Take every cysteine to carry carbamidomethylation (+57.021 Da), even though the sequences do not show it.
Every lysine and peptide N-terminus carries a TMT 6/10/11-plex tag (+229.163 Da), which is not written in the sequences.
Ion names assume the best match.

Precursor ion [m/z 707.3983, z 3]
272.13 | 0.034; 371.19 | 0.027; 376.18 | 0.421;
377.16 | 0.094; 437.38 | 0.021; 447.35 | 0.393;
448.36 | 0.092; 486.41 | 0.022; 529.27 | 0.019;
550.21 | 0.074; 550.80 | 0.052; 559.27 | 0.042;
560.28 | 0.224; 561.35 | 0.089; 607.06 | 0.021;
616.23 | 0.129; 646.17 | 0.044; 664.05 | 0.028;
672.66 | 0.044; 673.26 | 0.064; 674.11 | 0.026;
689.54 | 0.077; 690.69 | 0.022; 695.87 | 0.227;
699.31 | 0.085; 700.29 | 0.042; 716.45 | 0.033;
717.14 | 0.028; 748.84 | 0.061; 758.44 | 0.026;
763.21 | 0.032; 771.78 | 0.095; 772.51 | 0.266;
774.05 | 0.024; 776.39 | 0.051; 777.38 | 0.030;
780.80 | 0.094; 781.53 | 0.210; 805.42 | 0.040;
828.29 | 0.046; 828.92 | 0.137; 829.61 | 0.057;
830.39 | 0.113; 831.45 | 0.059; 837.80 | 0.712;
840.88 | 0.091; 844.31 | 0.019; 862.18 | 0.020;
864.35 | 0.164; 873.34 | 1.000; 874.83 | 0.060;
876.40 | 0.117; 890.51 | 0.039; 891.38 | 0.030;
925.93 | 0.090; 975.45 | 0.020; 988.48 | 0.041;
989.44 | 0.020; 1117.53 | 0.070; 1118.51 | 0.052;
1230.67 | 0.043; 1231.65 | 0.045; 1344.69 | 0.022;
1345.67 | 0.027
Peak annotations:
| m/z | ion |
|---|---|
| 376.18 | y1 |
| 377.16 | y1 13C |
| 447.35 | y2 |
| 448.36 | y2 13C |
| 529.27 | b3 |
| 550.21 | b9-H2O++ |
| 559.27 | b9++ |
| 560.28 | y3 |
| 561.35 | y3 13C |
| 616.23 | b10++ |
| 699.31 | b5 |
| 700.29 | b5 13C |
| 716.45 | b12++ |
| 758.44 | y5-H2O |
| 771.78 | b13-H2O++ |
| 776.39 | y5 |
| 777.38 | y5 13C |
| 780.80 | b13++ |
| 828.92 | b14-H2O++ or b14-NH3++ |
| 830.39 | b6 |
| 831.45 | b6 13C |
| 837.80 | b14++ |
| 864.35 | b15-H2O++ or b15-NH3++ |
| 873.34 | b15++ |
| 890.51 | y6 |
| 988.48 | b8 |
| 989.44 | b8 13C |
| 1117.53 | b9 |
| 1118.51 | b9 13C |
| 1230.67 | b10 |
| 1344.69 | b11 |
Candidate peptides:
1) GELGIMGTELNSELAK (prob. 99%)
Formula: C86[13C]8H160N20[15N]2O30S | Calculated mass: 2119.1601 Da | Error: +6.1 ppm | Bond coverage: 11 of 15 | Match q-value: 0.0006 | Neutral mass: 2119.173 Da

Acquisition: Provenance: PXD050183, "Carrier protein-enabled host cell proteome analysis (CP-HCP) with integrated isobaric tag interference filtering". The sample comes from Escherichia coli. The sample: strain: DH5-alpha; material: cell lysate digest; medium: LB broth. Enzyme used for proteolysis: trypsin. The peptide ions were fragmented by CID; the mass spectrometer was Orbitrap Fusion. MS2 resolution: low (0.5 m/z tolerance).